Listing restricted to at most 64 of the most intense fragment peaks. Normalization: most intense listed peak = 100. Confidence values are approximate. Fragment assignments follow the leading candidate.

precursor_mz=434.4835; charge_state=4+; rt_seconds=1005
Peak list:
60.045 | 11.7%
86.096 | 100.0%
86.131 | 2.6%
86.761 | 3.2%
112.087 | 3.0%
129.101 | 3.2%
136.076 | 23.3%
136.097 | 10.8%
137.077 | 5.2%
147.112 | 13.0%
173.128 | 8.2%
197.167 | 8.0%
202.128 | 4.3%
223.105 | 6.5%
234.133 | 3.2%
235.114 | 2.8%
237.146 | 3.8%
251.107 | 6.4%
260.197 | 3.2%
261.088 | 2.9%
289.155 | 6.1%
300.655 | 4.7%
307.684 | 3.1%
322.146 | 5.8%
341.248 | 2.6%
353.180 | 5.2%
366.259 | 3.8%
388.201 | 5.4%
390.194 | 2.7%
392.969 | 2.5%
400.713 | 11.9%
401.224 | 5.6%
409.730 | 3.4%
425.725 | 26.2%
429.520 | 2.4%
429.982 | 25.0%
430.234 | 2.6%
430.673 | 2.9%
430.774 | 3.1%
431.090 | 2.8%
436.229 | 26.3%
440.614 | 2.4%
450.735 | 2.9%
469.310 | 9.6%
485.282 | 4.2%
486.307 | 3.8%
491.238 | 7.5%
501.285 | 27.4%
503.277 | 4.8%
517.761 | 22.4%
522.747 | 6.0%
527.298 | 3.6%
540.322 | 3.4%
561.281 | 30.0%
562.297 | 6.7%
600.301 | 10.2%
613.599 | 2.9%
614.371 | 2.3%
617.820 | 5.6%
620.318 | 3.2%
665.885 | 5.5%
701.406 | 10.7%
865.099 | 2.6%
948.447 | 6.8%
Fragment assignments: 60.045 is immonium S; 86.096 is immonium L/I; 112.087 is immonium R-NH3; 136.076 is immonium Y; 137.077 is immonium Y iso1; 300.655 is y4++; 307.684 is b5++; 388.201 is b3; 400.713 is y6++; 429.982 is p-H2O++++; 430.234 is p-NH3++++; 436.229 is y7++; 501.285 is b4; 517.761 is y8++; 561.281 is y9++; 600.301 is y4; 614.371 is b5; 617.820 is y10++; 701.406 is b6
Best hit: KVC(+57.02)LLSYASLC(+57.02)HKR
How sure: 99%
Modified residues: carbamidomethylation on C3 and carbamidomethylation on C11 | Molecular formula: C75H127N23O20S2 | Mass error: -1.2 ppm | Share of listed intensity explained: 59% | Backbone bonds with an ion: 7 of 13 | Order not shown by the fragments: K1-C3, S9-L10, C11-R14

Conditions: Protease for the digest: trypsin. Which fragmentation method? CID.